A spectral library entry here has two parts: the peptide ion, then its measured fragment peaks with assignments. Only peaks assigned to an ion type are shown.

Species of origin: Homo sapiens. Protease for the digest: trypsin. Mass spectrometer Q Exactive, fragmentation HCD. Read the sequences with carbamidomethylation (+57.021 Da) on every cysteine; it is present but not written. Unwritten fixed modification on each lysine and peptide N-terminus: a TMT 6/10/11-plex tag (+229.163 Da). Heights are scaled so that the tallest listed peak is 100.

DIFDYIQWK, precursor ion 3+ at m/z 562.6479
	120.081 / 5 = immonium F
	136.076 / 25 = immonium Y
	159.092 / 8 = immonium W
	230.170 / 15 = cleaved tag
	273.168 / 4 = y(2)-NH3²⁺
	345.197 / 16 = b(1)
	376.276 / 39 = y(1)
	430.286 / 6 = a(2)
	458.282 / 15 = b(2)
	577.355 / 1 = a(3)
	605.347 / 8 = b(3)
	672.403 / 1 = y(3)-H2O
	673.387 / 14 = y(3)-NH3
	690.414 / 14 = y(3)
	720.377 / 100 = b(4)
	855.444 / 8 = a(5)
	883.441 / 23 = b(5)
	996.524 / 1 = b(6)
Conf.: 0.99

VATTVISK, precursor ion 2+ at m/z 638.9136
	230.170 / 100 = cleaved tag
	301.243 / 23 = a(1)
	329.238 / 33 = b(1)
	376.275 / 31 = y(1)
	400.275 / 17 = b(2)
	463.307 / 25 = y(2)
	473.328 / 3 = a(3)
	501.324 / 12 = b(3)
	576.391 / 23 = y(3)
	584.361 / 6 = b(4)-H2O
	602.370 / 13 = b(4)
	629.910 / 5 = precursor-H2O²⁺
	673.443 / 5 = a(5)
	675.462 / 8 = y(4)
	683.427 / 7 = b(5)-H2O
	701.441 / 18 = b(5)
	776.511 / 8 = y(5)
	814.522 / 9 = b(6)
	877.556 / 11 = y(6)
	901.557 / 4 = b(7)
	948.594 / 18 = y(7)
Conf.: 0.99

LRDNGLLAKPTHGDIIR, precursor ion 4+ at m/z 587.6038
	175.119 / 63 = y(1)
	230.170 / 100 = cleaved tag
	307.694 / 20 = b(3)²⁺
	310.114 / 9 = HGD internal
	355.700 / 16 = y(6)²⁺
	401.287 / 55 = y(3)
	429.302 / 16 = AK internal
	449.769 / 18 = b(6)²⁺
	480.641 / 17 = b(9)³⁺
	506.311 / 24 = b(7)²⁺
	508.215 / 14 = PTHGD internal
	541.828 / 11 = b(8)²⁺
	542.386 / 9 = LAK internal
	546.675 / 18 = b(11)³⁺
	573.334 / 28 = y(5)
	597.351 / 9 = b(3)-NH3
	633.380 / 13 = y(9)²⁺
	649.710 / 50 = b(14)³⁺
	668.899 / 12 = y(10)²⁺
	669.400 / 14 = y(10)²⁺ isotope
	687.412 / 11 = b(15)³⁺
	710.394 / 18 = y(6)
	711.945 / 10 = b(9)-NH3²⁺
	720.462 / 15 = b(9)²⁺
	725.442 / 21 = y(11)²⁺
	768.418 / 27 = b(5)-NH3
	811.438 / 15 = y(7)
	881.503 / 16 = b(6)-NH3
	908.494 / 67 = y(8)
	1054.652 / 9 = a(8)
	1082.652 / 11 = b(8)
Conf.: 0.99